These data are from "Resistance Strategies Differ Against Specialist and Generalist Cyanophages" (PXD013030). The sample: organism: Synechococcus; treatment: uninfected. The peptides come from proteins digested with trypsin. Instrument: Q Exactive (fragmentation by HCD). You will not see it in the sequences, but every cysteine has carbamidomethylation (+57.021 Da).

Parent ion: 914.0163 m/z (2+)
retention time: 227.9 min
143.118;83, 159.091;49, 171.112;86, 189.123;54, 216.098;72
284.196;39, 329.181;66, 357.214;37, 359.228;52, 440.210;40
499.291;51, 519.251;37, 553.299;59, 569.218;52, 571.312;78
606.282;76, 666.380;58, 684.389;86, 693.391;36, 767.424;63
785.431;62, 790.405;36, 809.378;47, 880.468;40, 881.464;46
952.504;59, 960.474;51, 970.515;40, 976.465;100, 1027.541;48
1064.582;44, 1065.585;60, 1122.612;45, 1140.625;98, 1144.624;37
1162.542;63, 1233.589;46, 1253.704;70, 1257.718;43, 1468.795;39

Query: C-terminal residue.
Residue: glycine (G).

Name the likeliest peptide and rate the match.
{"GLGTELLTGQGILSQIGLG": "high"}

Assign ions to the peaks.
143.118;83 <a2>, 159.091;49 <?>, 171.112;86 <b2>, 189.123;54 <y2>, 216.098;72 <SQ internal>
284.196;39 <GIL internal>, 329.181;66 <b4>, 357.214;37 <?>, 359.228;52 <y4>, 440.210;40 <b5-H2O>
499.291;51 <?>, 519.251;37 <?>, 553.299;59 <b6-H2O>, 569.218;52 <?>, 571.312;78 <b6>
606.282;76 <?>, 666.380;58 <b7-H2O>, 684.389;86 <b7>, 693.391;36 <?>, 767.424;63 <b8-H2O>
785.431;62 <b8>, 790.405;36 <?>, 809.378;47 <?>, 880.468;40 <?>, 881.464;46 <?>
952.504;59 <b10-H2O>, 960.474;51 <?>, 970.515;40 <b10>, 976.465;100 <?>, 1027.541;48 <b11>
1064.582;44 <?>, 1065.585;60 <?>, 1122.612;45 <b12-H2O>, 1140.625;98 <b12>, 1144.624;37 <?>
1162.542;63 <?>, 1233.589;46 <?>, 1253.704;70 <b13>, 1257.718;43 <?>, 1468.795;39 <b15>

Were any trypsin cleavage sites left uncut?
No site was missed.

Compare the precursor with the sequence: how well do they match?
With a calculated m/z of 914.0147, the error comes to +1.7 ppm.